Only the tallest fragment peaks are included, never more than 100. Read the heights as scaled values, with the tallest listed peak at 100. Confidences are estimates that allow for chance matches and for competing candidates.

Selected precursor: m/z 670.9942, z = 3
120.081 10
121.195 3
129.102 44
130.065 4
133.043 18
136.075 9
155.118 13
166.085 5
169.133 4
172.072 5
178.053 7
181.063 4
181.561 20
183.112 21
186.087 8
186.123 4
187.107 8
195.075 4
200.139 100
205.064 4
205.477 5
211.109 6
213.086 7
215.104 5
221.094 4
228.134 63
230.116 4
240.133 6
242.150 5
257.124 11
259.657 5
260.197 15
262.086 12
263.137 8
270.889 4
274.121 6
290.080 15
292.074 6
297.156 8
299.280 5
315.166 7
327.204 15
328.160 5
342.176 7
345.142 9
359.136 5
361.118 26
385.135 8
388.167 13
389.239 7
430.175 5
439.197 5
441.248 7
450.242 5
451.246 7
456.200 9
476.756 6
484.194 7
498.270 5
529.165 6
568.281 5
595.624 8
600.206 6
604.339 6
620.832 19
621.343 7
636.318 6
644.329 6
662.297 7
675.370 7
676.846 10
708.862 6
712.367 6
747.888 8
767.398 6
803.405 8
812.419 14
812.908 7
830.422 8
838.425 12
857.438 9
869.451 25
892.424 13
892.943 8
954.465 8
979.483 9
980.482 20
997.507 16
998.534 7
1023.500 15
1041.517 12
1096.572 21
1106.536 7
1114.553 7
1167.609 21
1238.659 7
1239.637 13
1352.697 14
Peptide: NLC(cam)EAANAAVQGHASQEKL
How sure: 99%
Other contenders: none close
Modifications: carbamidomethylation on C3
Chemical formula: C82H135N27O30S
Calculated monoisotopic mass: 2009.9589 Da
Precursor error: +0.9 ppm
Backbone bonds with an ion: 15 of 18
Protein: Talin-1 (TLN1, Q9Y490)
Location: 2406-2424
Organism: Homo sapiens
Specificity: one end was not made by the enzyme
Matched peaks: 133.043 -> immonium C(cam), 200.139 -> a2, 211.109 -> b2-NH3, 228.134 -> b2, 242.150 -> int AAV, 257.124 -> int AAN, 260.197 -> y2, 328.160 -> int AANA, 345.142 -> int SQE, 361.118 -> int C(cam)EA, 388.167 -> b3, 389.239 -> y3, 604.339 -> y5, 675.370 -> y6, 676.846 -> y13^2, 712.367 -> y14^2, 747.888 -> y15^2, 803.405 -> y16-H2O^2, 812.419 -> y7, 869.451 -> y8, 892.424 -> y17^2, 979.483 -> y9-H2O, 980.482 -> y9-NH3, 997.507 -> y9, 1096.572 -> y10, 1167.609 -> y11, 1238.659 -> y12, 1352.697 -> y13

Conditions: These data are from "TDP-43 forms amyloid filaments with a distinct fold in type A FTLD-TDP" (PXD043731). Sample source (organism): Homo sapiens. The digestion used chymotrypsin. Fragment spectra were generated by HCD and measured on Orbitrap Eclipse.